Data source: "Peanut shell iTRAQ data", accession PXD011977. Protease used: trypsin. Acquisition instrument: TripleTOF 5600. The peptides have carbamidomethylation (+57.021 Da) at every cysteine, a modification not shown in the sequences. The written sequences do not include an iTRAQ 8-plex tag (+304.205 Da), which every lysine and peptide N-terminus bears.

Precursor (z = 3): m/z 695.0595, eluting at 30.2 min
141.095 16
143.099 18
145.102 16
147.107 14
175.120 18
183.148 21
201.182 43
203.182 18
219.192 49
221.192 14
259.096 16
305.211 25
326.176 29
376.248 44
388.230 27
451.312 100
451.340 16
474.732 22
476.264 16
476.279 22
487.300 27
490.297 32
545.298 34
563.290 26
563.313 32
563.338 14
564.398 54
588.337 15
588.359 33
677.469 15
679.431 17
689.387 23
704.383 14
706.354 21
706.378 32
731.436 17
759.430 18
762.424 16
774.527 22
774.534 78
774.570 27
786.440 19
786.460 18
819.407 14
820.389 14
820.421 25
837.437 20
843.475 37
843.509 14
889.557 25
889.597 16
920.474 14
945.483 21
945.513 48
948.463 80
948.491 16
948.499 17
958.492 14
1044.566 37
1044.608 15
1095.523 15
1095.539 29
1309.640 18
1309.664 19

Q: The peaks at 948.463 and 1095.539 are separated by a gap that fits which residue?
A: Measured gap 147.076 versus residue mass 147.068: a match to phenylalanine (F).

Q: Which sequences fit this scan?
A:
  ANTDNQFVDPLLK, very strong

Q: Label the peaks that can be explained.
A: intact tag = 305.21, b1 = 376.25, y1 = 451.31, b2 = 490.30, a3 = 563.34, y2 = 564.40, parent-NH3³⁺ = 689.39, b4 = 706.38, y4 = 774.53, b5 = 820.42, y5 = 889.56, a6 = 920.47, b6 = 948.46, b7 = 1095.54, b9 = 1309.64

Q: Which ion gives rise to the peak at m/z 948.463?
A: m/z 948.463, ion b6, the first 6 residues (ANTDNQ), charge 1+.